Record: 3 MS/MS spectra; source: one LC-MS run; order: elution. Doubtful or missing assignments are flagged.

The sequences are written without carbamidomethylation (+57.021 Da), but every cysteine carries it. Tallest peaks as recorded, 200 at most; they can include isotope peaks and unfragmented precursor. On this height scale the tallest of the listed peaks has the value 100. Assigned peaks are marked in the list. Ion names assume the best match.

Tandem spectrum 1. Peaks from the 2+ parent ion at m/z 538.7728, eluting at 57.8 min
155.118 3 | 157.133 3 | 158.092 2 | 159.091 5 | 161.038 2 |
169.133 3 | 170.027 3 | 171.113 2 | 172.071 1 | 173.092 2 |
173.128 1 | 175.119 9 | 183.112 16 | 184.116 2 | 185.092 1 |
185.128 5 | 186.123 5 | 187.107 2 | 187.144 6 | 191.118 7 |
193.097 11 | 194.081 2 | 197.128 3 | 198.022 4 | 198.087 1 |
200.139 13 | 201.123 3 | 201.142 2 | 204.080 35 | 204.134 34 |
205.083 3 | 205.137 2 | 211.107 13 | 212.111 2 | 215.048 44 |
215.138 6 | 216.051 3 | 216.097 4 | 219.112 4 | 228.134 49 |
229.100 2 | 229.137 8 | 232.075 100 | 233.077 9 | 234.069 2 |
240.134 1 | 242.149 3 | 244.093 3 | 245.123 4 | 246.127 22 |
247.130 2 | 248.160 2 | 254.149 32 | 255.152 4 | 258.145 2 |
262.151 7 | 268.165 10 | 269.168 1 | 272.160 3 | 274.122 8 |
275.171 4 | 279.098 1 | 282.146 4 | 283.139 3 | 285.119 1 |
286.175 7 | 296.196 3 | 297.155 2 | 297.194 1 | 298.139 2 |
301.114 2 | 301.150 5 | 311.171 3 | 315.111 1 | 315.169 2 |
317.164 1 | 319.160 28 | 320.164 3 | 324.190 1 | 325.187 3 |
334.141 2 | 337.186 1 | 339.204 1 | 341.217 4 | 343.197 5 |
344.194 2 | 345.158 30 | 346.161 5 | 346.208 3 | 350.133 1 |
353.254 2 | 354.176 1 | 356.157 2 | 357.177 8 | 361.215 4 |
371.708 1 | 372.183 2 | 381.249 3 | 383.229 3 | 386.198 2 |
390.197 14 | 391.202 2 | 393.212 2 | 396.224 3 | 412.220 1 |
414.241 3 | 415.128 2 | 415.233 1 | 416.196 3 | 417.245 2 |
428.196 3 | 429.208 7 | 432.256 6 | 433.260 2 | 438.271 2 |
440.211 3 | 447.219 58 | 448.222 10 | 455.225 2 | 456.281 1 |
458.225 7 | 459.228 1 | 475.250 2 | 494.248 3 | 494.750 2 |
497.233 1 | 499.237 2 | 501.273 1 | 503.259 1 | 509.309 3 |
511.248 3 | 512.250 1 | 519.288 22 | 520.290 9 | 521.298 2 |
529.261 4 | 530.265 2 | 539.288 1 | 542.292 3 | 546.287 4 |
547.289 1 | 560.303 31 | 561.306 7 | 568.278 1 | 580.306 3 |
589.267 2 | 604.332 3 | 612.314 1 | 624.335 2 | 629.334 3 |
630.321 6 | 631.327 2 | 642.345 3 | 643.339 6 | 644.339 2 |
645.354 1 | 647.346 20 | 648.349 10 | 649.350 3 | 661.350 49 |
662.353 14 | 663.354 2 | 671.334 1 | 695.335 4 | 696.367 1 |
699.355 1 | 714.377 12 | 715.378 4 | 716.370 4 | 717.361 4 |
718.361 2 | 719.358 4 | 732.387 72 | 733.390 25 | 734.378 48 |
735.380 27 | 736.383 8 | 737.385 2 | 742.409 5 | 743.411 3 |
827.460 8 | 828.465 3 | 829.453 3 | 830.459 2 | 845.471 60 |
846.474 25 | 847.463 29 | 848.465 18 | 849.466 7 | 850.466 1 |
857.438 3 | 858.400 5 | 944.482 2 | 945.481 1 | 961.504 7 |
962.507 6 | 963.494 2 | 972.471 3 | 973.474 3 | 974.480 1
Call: unknown
Several fragments fit a peptide of similar m/z: LNLSQSAVSR [z=2] - y1+ = 175.119, b2+ = 228.134, y2+ = 262.151, b3+ = 341.217, y4+ = 432.256, y5+ = 519.288, b6+ = 643.339, y6+ = 647.346, b7+ = 714.377, y7+ = 734.378, y8+ = 847.463, y9+ = 961.504

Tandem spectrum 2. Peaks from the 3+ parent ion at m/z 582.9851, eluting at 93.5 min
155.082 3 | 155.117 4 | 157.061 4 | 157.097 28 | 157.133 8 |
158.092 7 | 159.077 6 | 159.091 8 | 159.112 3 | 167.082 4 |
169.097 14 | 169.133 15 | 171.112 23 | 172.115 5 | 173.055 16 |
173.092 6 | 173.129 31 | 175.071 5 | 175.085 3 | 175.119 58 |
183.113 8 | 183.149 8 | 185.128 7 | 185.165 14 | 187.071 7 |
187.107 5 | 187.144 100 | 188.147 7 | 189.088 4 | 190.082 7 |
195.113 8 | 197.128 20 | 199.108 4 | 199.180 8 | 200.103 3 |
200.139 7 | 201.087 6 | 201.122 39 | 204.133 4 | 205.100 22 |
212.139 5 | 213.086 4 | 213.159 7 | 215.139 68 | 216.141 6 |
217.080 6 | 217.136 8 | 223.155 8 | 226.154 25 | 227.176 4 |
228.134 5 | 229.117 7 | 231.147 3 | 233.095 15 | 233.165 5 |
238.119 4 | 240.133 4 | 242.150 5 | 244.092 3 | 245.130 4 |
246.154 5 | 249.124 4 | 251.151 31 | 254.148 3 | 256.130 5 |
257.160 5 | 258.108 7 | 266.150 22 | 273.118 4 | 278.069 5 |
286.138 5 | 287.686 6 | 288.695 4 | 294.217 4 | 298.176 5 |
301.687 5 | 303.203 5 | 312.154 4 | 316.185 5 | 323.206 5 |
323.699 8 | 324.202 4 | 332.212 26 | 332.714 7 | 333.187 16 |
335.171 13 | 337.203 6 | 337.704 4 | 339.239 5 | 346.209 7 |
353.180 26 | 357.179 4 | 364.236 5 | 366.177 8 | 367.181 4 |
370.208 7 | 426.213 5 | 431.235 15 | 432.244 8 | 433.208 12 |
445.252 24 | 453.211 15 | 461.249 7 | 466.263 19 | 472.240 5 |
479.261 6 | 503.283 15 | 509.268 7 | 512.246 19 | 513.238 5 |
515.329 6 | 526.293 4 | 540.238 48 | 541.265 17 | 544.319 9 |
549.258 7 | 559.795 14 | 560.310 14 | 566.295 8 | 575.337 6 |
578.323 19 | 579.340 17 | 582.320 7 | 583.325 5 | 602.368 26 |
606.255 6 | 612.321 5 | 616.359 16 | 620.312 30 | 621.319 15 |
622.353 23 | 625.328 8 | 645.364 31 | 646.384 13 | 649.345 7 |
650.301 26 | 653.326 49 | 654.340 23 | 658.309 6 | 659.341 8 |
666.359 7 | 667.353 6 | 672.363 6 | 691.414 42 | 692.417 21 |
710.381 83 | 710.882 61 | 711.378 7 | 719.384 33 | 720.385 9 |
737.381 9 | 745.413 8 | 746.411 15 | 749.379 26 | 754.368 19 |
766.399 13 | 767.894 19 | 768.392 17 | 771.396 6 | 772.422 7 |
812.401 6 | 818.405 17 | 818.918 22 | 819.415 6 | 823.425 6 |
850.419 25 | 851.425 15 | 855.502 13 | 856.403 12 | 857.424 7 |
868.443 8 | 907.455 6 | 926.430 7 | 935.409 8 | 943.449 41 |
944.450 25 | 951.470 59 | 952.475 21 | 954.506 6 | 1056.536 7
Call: unknown

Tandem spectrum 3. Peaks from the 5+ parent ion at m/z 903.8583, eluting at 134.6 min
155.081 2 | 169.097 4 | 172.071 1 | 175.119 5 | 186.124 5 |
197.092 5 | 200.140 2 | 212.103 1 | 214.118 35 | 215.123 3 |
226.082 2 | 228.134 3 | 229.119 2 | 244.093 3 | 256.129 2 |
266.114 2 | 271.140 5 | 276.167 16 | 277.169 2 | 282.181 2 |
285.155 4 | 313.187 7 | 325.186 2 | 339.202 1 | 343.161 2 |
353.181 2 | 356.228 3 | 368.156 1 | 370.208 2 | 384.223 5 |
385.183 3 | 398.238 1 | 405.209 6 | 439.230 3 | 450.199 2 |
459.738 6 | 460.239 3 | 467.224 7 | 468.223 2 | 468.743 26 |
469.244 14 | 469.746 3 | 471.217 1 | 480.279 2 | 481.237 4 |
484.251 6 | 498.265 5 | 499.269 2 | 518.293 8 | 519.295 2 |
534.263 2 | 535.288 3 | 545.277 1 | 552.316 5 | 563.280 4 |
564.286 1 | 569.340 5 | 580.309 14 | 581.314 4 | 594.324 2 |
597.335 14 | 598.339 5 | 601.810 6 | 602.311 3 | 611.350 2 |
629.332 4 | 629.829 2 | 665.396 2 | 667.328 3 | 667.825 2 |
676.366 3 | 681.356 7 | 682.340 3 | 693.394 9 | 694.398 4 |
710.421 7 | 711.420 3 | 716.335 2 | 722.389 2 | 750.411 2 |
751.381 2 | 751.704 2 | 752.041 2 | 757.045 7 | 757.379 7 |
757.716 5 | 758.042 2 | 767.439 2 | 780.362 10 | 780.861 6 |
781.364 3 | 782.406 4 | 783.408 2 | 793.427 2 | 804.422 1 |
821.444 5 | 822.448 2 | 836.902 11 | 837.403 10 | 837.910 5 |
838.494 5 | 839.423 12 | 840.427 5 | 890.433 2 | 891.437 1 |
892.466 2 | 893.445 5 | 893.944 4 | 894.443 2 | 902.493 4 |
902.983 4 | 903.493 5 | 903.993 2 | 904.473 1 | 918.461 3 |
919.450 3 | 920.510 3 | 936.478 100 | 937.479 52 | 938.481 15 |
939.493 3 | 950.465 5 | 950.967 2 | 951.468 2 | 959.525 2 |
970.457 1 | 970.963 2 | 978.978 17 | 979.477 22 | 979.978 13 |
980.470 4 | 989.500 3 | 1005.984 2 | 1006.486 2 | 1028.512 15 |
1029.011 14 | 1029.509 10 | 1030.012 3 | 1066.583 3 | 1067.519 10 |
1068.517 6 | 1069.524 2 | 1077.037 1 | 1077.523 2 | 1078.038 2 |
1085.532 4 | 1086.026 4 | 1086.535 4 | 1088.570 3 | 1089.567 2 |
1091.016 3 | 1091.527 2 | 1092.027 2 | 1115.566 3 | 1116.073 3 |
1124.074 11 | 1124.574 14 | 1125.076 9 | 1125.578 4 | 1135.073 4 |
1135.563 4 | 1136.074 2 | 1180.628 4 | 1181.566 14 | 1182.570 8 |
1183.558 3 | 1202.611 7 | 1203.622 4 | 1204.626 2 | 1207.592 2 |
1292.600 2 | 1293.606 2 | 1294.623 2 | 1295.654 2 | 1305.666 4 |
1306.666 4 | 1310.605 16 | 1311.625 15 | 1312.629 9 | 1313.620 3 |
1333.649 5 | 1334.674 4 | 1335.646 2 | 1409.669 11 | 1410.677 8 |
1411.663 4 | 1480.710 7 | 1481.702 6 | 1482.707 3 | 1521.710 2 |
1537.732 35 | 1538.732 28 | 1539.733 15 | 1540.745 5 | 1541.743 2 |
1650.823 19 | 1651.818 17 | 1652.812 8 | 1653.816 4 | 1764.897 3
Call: unidentified

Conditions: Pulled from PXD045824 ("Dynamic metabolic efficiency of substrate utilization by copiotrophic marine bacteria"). Species listed for the study: Alteromonas macleodii and Ruegeria pomeroyi DSS-3. Conditions of this sample: strain: DSS-3; material: cells; medium: acetate. The digest was prepared with trypsin. Measured on Orbitrap Fusion.